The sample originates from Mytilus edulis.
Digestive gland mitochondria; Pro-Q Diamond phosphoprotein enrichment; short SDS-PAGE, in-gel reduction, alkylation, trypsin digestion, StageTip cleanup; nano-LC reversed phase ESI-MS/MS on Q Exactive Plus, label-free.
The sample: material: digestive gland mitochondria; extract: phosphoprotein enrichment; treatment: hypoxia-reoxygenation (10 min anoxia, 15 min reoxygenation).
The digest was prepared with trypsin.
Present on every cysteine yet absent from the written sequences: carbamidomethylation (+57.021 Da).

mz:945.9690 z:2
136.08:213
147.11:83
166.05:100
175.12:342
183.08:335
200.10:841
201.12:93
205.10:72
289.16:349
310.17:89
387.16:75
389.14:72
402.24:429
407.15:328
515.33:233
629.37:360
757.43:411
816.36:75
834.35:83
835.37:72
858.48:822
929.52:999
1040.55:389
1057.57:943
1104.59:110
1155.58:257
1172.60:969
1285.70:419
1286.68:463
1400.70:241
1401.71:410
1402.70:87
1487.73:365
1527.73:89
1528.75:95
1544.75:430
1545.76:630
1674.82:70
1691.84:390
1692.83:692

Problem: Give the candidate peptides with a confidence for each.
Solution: AQFGSDLDQATQNLLNR (0.99)

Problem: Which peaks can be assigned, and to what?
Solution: 929.52: y8 | 1172.60: y10 | 1057.57: y9 | 200.10: b2 | 858.48: y7 | 1692.83: y15 isotope | 1545.76: y14 isotope | 1544.75: y14 | 402.24: y3 | 1285.70: y11 | 757.43: y6 | 1401.71: y12 isotope | 1691.84: y15 | 1040.55: y9-NH3 | 1487.73: y13 | 629.37: y5 | 289.16: y2 | 175.12: y1 | 183.08: b2-NH3 | 407.15: internal-FGSD | 1155.58: y10-NH3 | 1400.70: y12 | 515.33: y4 | 1528.75: y14-NH3 isotope | 1527.73: y14-NH3 | 834.35: b8 | 816.36: b8-H2O | 387.16: b4-NH3 | 205.10: internal-FG | 1674.82: y15-NH3